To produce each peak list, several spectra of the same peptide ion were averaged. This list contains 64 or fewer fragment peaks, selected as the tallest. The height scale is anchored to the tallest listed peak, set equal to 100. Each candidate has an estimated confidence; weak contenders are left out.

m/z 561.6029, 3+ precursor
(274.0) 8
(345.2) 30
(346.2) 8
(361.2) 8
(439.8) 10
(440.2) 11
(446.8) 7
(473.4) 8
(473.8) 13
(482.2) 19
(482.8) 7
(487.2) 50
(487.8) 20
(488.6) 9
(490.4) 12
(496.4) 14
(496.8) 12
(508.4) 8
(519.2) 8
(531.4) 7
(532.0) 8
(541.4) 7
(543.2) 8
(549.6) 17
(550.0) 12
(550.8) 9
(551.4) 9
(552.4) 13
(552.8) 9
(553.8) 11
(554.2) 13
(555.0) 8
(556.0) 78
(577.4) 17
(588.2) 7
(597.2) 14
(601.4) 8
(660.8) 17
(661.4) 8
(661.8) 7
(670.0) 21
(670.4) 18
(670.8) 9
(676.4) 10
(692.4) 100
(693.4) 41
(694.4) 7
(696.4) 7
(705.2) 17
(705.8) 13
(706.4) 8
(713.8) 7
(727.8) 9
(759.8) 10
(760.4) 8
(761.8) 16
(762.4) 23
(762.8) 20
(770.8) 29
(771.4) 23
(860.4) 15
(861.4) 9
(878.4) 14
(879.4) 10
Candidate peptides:
- AAMAPYADSLDSETLK, probability 99%
Calculated monoisotopic mass: 1681.7869 Da
Share of listed intensity explained: 46%
Bond coverage: 9 of 15
Stretches of unproven order: A1-M3, P5-A7, T14-K16
Ion assignments: b3 at 274.0 | b4 at 345.2 | y3 at 361.2 | b9²⁺ at 439.8 | y8²⁺ at 446.8 | y4-NH3 at 473.4 | b10-H2O²⁺ at 487.2 | y4 at 490.4 | b10²⁺ at 496.4 | b11²⁺ at 553.8 | precursor-H2O³⁺ at 556.0 | y5 at 577.4 | b12²⁺ at 597.2 | y12²⁺ at 670.0 | b7 at 676.4 | y6 at 692.4 | y6 isotope at 693.4 | y13-H2O²⁺ at 696.4 | b9 at 878.4

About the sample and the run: The sample was taken from Danio rerio. Fragment ions were generated by CID. Fragment m/z values are accurate only to about 0.5.